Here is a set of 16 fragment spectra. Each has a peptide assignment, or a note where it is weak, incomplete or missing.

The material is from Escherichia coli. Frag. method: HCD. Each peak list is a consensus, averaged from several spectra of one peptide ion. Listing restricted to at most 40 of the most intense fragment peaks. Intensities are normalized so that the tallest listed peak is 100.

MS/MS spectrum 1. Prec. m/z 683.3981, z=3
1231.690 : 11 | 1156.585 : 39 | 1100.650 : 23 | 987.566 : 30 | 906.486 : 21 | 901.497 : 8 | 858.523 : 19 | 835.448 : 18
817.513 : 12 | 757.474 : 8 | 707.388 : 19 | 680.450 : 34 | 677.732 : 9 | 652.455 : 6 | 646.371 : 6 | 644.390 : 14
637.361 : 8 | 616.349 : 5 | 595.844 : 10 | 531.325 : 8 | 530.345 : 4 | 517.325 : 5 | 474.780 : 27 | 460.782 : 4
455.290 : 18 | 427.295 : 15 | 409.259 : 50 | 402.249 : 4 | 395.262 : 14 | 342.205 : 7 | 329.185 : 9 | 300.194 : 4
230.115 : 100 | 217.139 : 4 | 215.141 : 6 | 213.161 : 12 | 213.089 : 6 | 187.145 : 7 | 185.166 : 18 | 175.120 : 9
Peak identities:
- 175.120: y1
- 187.145: a2
- 215.141: b2
- 329.185: internal TIN
- 402.249: y3
- 409.259: b7++
- 474.780: b8++
- 530.345: y4
- 531.325: b9++
- 595.844: b10++
- 616.349: y10++
- 637.361: b11-H2O++
- 644.390: y5
- 646.371: b11++
- 652.455: a6
- 677.732: precursor-NH3+++
- 680.450: b6
- 757.474: y6
- 817.513: b7
- 858.523: y7
- 987.566: y8
- 1100.650: y9
- 1231.690: y10
Proposed peptide: TIRIPVHMIETINKLNR
ID confidence: firm, 99%
Not ruled out: n/a
Modifications: none; Calculated mass: 2047.1724 Da; Cleavages seen: 11 of 16

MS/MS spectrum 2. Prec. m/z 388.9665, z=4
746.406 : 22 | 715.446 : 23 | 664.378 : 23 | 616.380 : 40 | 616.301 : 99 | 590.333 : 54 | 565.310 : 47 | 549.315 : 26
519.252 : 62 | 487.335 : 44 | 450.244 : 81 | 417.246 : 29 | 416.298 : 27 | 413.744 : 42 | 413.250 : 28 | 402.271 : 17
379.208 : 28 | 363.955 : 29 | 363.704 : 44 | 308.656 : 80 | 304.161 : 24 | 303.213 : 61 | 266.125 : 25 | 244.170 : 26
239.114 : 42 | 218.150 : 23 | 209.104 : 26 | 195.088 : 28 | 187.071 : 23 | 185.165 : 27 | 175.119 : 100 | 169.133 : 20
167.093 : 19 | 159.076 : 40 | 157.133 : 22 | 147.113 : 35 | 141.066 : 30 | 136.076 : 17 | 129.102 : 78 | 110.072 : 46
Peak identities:
- 110.072: immonium H
- 175.119: y1
- 239.114: b2
- 244.170: y4++
- 303.213: y2
- 363.704: y12++++
- 363.955: y12++++ iso1
- 413.250: y7-H2O++
- 413.744: y7-NH3++
- 416.298: y3
- 487.335: y4
- 616.380: y5
- 715.446: y6
Proposed peptide: THDN(+0.98)KLQVEAIKR
ID confidence: firm, 99%
Not ruled out: n/a
Modifications: deamidation on N4; Calculated mass: 1551.8369 Da; Cleavages seen: 8 of 12

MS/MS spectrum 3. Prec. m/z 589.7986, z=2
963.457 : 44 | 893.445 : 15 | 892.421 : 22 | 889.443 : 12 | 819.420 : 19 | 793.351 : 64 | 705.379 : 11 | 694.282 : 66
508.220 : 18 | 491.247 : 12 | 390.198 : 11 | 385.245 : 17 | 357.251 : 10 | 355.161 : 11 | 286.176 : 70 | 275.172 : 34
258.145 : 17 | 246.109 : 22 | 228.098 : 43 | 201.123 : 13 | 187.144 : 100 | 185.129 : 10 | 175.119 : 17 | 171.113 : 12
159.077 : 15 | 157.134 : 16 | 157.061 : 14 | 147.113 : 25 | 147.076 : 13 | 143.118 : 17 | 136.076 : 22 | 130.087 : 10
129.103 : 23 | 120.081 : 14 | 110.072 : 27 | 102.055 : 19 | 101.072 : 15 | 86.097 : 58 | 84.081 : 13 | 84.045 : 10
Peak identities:
- 84.045: immonium Q-NH3
- 84.081: immonium K-NH3
- 86.097: immonium L/I
- 101.072: immonium Q
- 129.103: y1-H2O
- 130.087: y1-NH3
- 147.076: a2
- 147.113: y1
- 157.061: b2-H2O
- 228.098: b3-H2O
- 246.109: b3
- 258.145: y2-NH3
- 275.172: y2
- 390.198: y3
- 491.247: y4
- 705.379: y6
Proposed peptide: SSALN(+0.98)TLTN(+0.98)QK
ID confidence: firm, 99%
Not ruled out: n/a
Modifications: deamidation on N5 and deamidation on N9; Calculated mass: 1177.5826 Da; Cleavages seen: 6 of 10

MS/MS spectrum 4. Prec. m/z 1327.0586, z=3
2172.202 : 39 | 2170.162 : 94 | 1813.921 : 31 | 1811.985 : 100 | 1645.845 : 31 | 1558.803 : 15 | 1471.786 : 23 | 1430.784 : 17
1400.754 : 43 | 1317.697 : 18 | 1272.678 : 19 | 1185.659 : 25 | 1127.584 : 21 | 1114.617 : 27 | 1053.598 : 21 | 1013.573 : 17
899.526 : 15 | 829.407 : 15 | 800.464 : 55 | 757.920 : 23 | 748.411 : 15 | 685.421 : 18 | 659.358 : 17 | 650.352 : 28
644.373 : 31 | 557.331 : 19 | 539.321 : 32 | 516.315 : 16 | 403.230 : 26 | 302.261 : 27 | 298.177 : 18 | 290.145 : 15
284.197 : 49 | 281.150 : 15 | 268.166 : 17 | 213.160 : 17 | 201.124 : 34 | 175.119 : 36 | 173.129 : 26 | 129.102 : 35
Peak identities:
- 175.119: y1
- 213.160: internal VL
- 284.197: internal VLA
- 290.145: y2
- 403.230: y3
- 516.315: y4
- 644.373: y5
- 800.464: y7
- 899.526: y8
- 1013.573: y9
- 1114.617: y10
- 1185.659: y11
- 1272.678: y12
- 1400.754: y14
- 1471.786: y15
- 1558.803: y16
- 1645.845: y17
- 2170.162: y22
Proposed peptide: TKAAVAFLGTAIDSTHPKVLALQSSAAGSATNVGVQILDR
ID confidence: fair, 80%
Not ruled out: KTAAVAFLGTAIDSTHPKVLALQSSAAGSATNVGVQILDR (speculative, 5%)

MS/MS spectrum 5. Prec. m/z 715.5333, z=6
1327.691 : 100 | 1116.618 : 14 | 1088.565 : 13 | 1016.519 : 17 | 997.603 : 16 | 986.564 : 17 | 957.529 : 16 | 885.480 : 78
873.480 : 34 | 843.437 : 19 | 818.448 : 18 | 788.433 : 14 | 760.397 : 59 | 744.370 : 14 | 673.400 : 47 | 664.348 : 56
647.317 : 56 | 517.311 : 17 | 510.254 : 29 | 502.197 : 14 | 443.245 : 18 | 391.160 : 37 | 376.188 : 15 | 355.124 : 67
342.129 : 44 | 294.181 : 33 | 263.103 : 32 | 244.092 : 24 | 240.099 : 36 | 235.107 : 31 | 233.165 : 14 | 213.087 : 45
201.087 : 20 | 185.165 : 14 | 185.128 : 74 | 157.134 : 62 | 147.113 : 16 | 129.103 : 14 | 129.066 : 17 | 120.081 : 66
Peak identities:
- 120.081: immonium F
- 129.103: y1-H2O
- 147.113: y1
- 294.181: y2
- 342.129: internal PDE
- 376.188: internal DFI
- 391.160: internal QDF
- 510.254: y4
- 647.317: y5
- 664.348: y11++
- 760.397: y6
- 843.437: y14-NH3++
- 873.480: y7
- 986.564: y8
- 1327.691: y11
Proposed peptide: TKRPGN(+0.98)GISPMEWYN(+0.98)LLGKIAEQDFIPDELIIHSEFK
ID confidence: tentative, 60%
Not ruled out: n/a

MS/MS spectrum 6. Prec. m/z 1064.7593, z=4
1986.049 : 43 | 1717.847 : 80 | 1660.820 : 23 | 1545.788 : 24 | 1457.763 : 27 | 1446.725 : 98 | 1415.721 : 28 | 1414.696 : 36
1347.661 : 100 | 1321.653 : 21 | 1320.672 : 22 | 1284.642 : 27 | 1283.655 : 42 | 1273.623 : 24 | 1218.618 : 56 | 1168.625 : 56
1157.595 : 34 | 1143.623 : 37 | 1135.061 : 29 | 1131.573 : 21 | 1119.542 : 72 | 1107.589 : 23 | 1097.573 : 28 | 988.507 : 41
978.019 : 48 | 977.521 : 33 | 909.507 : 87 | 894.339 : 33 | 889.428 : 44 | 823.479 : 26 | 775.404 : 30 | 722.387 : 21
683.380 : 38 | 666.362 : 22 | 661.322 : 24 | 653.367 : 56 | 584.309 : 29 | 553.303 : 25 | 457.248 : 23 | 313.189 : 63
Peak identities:
- 457.248: y3
- 653.367: y5
- 823.479: y7
- 977.521: y18++
- 978.019: y18++ iso1
- 1107.589: y20++
Proposed peptide: TDIGDYDN(+0.98)PGFDDLTMSLAFLPDIKTESTTASGLPVFYK
ID confidence: tentative, 60%
Not ruled out: n/a

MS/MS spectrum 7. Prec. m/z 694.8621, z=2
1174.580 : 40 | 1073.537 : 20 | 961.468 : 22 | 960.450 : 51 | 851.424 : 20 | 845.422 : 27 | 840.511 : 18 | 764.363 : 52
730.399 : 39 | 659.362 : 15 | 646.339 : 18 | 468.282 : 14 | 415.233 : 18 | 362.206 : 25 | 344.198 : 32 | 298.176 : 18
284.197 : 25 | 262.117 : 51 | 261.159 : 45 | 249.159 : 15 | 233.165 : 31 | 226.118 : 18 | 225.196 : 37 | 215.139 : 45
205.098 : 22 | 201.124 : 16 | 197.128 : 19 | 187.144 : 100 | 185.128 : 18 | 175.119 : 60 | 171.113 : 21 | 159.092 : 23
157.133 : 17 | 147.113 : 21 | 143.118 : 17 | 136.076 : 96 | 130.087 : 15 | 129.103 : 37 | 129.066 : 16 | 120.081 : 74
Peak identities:
- 159.092: immonium W
- 175.119: y1
- 187.144: a2
- 197.128: b2-H2O
- 215.139: b2
- 298.176: b3-H2O
- 659.362: y5
- 730.399: y6
- 845.422: y7
- 960.450: y8
- 961.468: y8 iso1
- 1073.537: y9
- 1174.580: y10
Proposed peptide: TLTLDDAGQWLR
ID confidence: firm, 99%
Not ruled out: n/a
Modifications: none; Calculated mass: 1387.7096 Da; Cleavages seen: 7 of 11

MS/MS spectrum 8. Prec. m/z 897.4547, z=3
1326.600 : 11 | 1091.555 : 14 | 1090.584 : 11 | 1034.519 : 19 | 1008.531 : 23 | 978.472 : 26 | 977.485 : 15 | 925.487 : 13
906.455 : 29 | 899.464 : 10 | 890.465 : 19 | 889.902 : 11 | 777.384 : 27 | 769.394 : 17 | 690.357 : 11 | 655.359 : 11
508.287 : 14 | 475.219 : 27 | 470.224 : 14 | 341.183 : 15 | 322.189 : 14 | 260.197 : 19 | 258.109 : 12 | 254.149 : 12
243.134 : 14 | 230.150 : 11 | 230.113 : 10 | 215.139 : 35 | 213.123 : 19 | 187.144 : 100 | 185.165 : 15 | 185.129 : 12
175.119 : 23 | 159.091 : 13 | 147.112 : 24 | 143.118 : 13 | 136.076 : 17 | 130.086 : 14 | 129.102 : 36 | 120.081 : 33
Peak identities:
- 120.081: immonium F
- 129.102: y1-H2O
- 130.086: y1-NH3
- 136.076: immonium Y
- 147.112: y1
- 185.129: internal IA
- 187.144: a2
- 215.139: b2
- 230.113: internal GTA
- 254.149: b3-H2O
- 260.197: y2
- 322.189: internal HIA
- 978.472: y10
- 1008.531: y19++
- 1034.519: b21-H2O++
- 1091.555: y11
Proposed peptide: TLGTAAC(+57.02)PPYHIAFVIGGTSAETN(+0.98)LK
ID confidence: tentative, 60%
Not ruled out: n/a

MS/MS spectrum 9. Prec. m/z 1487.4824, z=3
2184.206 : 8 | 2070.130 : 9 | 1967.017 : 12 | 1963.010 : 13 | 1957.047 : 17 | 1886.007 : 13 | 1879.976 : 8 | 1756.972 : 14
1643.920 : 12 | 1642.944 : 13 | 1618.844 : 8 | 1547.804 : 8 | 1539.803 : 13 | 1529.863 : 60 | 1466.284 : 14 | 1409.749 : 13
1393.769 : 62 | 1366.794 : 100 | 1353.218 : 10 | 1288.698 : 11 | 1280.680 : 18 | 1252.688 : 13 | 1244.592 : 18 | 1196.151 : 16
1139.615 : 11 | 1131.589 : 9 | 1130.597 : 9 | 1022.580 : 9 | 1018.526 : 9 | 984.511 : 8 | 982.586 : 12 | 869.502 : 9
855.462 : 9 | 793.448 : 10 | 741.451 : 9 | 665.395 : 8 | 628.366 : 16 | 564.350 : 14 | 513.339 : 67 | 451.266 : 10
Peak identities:
- 451.266: b4
- 513.339: y5
- 564.350: b5
- 628.366: y6
- 665.395: b6
- 741.451: y7
- 793.448: b7
- 869.502: y8
- 982.586: y9
- 1022.580: b9
- 1130.597: b20-H2O++
- 1139.615: b20++
- 1196.151: b21++
- 1252.688: b22++
- 1280.680: b11
- 1366.794: y13
- 1393.769: b12
- 1409.749: b25++
- 1466.284: b26++
- 1529.863: y14
- 1547.804: b27++
- 1618.844: b14
- 1642.944: y15
- 1643.920: y15 iso1
- 1756.972: y16
- 1879.976: b16
- 1886.007: y17
- 1957.047: y18
- 1967.017: b17
- 2070.130: y19
Proposed peptide: TLVHLTQTKEELPQFNSPTILLAENIYPSTVLQLDPAVVK
ID confidence: firm, 99%
Not ruled out: n/a
Modifications: none; Calculated mass: 4459.4254 Da; Cleavages seen: 23 of 39

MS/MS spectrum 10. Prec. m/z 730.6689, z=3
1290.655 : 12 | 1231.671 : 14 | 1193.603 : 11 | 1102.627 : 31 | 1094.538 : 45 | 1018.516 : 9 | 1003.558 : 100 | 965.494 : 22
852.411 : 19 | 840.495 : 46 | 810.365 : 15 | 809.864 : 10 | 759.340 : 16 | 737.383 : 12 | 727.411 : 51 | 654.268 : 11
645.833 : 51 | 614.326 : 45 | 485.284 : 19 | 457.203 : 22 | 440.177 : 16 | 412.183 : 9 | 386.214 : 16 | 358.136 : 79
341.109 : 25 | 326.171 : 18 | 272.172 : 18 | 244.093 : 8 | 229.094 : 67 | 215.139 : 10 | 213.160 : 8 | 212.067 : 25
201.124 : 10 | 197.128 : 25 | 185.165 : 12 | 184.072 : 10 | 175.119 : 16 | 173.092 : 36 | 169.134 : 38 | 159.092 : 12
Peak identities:
- 159.092: immonium W
- 173.092: b2
- 654.268: y12++
- 759.340: y14++
- 809.864: y15++
- 810.365: y8
Proposed peptide: TAVNWTPLHDNMYEAAGGDK
ID confidence: good, 90%
Not ruled out: n/a
Modifications: none; Calculated mass: 2188.9848 Da; Cleavages seen: 5 of 19

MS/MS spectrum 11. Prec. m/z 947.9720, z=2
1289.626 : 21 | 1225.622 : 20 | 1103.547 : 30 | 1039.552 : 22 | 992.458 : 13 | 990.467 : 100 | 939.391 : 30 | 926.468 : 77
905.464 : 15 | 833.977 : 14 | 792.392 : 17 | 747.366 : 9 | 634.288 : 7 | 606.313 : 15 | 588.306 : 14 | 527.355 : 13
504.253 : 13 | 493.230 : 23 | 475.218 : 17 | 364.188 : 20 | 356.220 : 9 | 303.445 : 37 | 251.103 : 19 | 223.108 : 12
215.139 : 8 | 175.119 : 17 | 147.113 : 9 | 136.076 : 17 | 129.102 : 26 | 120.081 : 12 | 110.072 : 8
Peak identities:
- 136.076: immonium Y
- 175.119: y1
- 223.108: a2
- 251.103: b2
- 356.220: internal LEL
- 364.188: b3
- 475.218: b4-H2O
- 493.230: b4
- 504.253: y4
- 588.306: b5-H2O
- 606.313: b5
- 792.392: b6
- 905.464: b7
- 926.468: y8-CH4SO
- 990.467: y8
- 1039.552: y9-CH4SO
- 1103.547: y9
- 1225.622: y10-CH4SO
- 1289.626: y10
Proposed peptide: SYLELWLPM(+15.99)LETNNR
ID confidence: firm, 99%
Not ruled out: n/a
Modifications: oxidation on M9; Calculated mass: 1893.9295 Da; Cleavages seen: 8 of 14

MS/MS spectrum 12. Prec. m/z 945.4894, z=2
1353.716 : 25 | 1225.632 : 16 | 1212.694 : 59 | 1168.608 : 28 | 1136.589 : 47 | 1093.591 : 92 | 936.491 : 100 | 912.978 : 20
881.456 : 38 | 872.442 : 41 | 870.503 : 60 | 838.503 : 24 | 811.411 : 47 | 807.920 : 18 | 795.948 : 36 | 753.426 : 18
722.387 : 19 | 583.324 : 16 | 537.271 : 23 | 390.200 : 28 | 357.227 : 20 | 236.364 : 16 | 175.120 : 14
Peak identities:
- 357.227: b3
- 390.200: y3
- 537.271: y4
- 583.324: b5
- 722.387: y6
- 753.426: b7
- 807.920: b16++
- 872.442: b17++
- 936.491: precursor-H2O++
- 1168.608: b12
- 1225.632: b13
- 1353.716: b14
Proposed peptide: SRIPEGLAGGTEGKFNEK
ID confidence: firm, 99%
Not ruled out: n/a
Modifications: none; Calculated mass: 1888.9643 Da; Cleavages seen: 9 of 17

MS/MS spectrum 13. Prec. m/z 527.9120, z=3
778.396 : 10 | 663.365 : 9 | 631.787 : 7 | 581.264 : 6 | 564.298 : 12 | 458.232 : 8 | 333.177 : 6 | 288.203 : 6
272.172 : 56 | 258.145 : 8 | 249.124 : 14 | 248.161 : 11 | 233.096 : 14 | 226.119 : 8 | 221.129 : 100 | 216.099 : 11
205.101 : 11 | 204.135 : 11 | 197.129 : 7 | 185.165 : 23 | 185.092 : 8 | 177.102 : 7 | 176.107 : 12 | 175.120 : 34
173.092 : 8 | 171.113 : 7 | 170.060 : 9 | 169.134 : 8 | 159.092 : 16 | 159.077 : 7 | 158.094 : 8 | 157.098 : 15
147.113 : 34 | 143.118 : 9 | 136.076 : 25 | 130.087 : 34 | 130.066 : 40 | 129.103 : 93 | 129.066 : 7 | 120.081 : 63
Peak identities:
- 120.081: immonium F
- 129.103: y1-H2O
- 130.087: y1-NH3
- 147.113: y1
- 221.129: a2
- 248.161: y2
- 249.124: b2
- 458.232: y8++
- 564.298: y5
- 581.264: y10++
- 631.787: y11++
- 663.365: y6
- 778.396: y7
Proposed peptide: TFATMDHN(+0.98)VSTQTK
ID confidence: firm, 99%
Not ruled out: n/a
Modifications: deamidation on N8; Calculated mass: 1580.7141 Da; Cleavages seen: 9 of 13

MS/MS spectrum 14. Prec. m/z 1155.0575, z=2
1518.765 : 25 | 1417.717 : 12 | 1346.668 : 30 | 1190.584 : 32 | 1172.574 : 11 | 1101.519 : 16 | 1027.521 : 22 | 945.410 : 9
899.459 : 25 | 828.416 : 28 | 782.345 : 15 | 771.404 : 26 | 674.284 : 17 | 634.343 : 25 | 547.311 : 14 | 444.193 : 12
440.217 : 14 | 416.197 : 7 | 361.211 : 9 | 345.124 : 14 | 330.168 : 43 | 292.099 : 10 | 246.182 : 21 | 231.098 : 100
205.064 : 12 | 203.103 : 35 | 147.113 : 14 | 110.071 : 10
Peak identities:
- 110.071: immonium H
- 147.113: y1
- 203.103: a2
- 205.064: internal GM(+15.99)
- 231.098: b2
- 246.182: y2
- 292.099: internal GM(+15.99)S
- 330.168: b3
- 361.211: y3
- 440.217: b5-H2O
- 547.311: y5
- 634.343: y6
- 674.284: b7-H2O
- 771.404: y7
- 828.416: y8
- 899.459: y9
- 1027.521: y11
- 1101.519: b12-H2O
- 1172.574: y12-H2O
- 1190.584: y12
- 1346.668: y14
- 1417.717: y15
- 1518.765: y16
Proposed peptide: TEVAGM(+15.99)SVTAGVYGAAGHSSVDVK
ID confidence: firm, 99%
Not ruled out: n/a
Modifications: oxidation on M6; Calculated mass: 2308.1005 Da; Cleavages seen: 15 of 23

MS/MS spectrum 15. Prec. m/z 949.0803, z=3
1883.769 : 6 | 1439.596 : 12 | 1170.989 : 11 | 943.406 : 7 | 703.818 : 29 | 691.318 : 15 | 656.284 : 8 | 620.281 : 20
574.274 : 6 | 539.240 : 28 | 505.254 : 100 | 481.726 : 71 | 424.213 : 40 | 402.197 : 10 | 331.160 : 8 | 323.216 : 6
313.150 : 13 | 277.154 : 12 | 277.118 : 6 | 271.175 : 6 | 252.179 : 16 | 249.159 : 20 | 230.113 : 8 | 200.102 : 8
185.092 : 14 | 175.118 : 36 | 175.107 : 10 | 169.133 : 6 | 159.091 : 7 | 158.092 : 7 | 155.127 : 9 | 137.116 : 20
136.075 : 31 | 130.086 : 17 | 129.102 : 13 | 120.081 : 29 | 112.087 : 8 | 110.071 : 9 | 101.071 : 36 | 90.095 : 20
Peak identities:
- 101.071: immonium Q
- 112.087: immonium R-NH3
- 120.081: immonium F
- 158.092: y1-NH3
- 159.091: immonium W
- 175.107: a2
- 175.118: y1
- 185.092: b2-H2O
- 200.102: internal QA
- 230.113: internal TQ
- 271.175: y2-NH3
- 313.150: b3-H2O
- 331.160: b3
- 402.197: b4
- 424.213: y7++
- 481.726: y8++
- 505.254: y4
- 539.240: y9++
- 620.281: y5
- 691.318: y6
- 703.818: y12++
- 943.406: precursor-NH3+++
- 1170.989: b20++
- 1439.596: b12
- 1883.769: b16
Proposed peptide: TTQAFSQDCRWDTLDDDRAN(+0.98)GC(+57.02)IR
ID confidence: good, 90%
Not ruled out: n/a
Modifications: deamidation on N20 and carbamidomethylation on C22; Calculated mass: 2844.2192 Da; Cleavages seen: 10 of 23

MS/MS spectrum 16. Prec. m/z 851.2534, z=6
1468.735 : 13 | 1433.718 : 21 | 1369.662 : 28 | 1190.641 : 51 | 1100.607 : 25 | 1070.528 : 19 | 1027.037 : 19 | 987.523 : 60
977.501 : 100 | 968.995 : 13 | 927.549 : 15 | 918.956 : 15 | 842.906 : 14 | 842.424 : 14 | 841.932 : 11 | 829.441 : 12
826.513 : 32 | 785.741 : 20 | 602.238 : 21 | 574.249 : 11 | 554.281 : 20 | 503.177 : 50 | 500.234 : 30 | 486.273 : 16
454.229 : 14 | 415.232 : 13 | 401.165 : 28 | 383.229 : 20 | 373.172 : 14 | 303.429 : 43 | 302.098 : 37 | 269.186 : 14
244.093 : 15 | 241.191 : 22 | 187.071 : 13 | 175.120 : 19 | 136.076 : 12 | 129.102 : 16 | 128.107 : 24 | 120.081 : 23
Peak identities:
- 120.081: immonium F
- 136.076: immonium Y
- 175.120: y1
- 302.098: internal GED
- 373.172: internal N(+0.98)EK
- 401.165: internal GEDV
- 415.232: internal PGLF
- 486.273: internal PGLFA
- 554.281: y5
- 968.995: y19-NH3++
- 977.501: y19++
- 1027.037: y20++
- 1070.528: y10
- 1369.662: y13
- 1468.735: y14
Proposed peptide: TC(+57.02)HYM(+15.99)M(+15.99)GGIPTKVTGQALTVN(+0.98)EKGEDVVVPGLFAVGEIAC(+57.02)VSVHGANR
ID confidence: tentative, 60%
Not ruled out: n/a